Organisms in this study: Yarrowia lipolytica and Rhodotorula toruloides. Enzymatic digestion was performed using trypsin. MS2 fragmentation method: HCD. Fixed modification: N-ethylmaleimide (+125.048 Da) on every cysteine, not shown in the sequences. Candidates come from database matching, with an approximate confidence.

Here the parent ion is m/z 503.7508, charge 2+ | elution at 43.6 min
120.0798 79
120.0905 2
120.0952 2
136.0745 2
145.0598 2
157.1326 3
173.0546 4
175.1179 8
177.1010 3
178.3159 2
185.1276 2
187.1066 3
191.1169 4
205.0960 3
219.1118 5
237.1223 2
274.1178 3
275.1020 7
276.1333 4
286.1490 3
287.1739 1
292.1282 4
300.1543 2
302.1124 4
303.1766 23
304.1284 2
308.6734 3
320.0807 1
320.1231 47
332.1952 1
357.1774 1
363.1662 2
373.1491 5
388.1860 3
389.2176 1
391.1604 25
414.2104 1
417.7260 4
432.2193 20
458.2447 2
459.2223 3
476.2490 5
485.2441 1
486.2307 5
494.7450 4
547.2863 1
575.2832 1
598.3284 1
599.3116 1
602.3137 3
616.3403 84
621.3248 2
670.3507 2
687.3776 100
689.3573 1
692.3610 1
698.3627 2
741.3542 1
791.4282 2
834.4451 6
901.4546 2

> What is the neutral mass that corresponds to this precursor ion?
1005.487 Da, obtained as 2 × (m/z − 1.00728).

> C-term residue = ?
Arginine, i.e. R.

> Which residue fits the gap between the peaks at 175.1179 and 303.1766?
The gap equals 128.0587 and corresponds to glutamine (Q), which has a residue mass of 128.0586.

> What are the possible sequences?
1. DGFALAEQR (very high)

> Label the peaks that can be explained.
120.0798 imm. F; 145.0598 a2; 157.1326 internal AL-28; 173.0546 b2; 175.1179 y1; 177.1010 internal GF-28; 185.1276 internal AL; 191.1169 internal FA-28; 205.0960 internal GF; 219.1118 internal FA; 276.1333 internal GFA; 286.1490 y2-17; 292.1282 a3; 302.1124 b3-18; 303.1766 y2; 308.6734 y5(2+); 320.1231 b3; 332.1952 internal FAL; 363.1662 a4; 373.1491 b4-18; 389.2176 internal GFAL; 391.1604 b4; 414.2104 y3-18; 417.7260 y7(2+); 432.2193 y3; 485.2441 y4-18; 486.2307 b5-18; 494.7450 p-18(2+); 547.2863 a6; 575.2832 b6; 598.3284 y5-18; 599.3116 y5-17; 616.3403 y5; 670.3507 y6-17; 687.3776 y6; 834.4451 y7

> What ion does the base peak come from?
m/z 687.3776 = y6; the last 6 residues (ALAEQR), charge 1+.

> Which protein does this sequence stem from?
DUF4110 domain-containing protein (AAT19DRAFT_11499, A0A2S9ZWY5, Rhodotorula toruloides), residues 705 to 713 (other genes whose proteins hold it: 3).

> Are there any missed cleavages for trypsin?
No missed cleavages.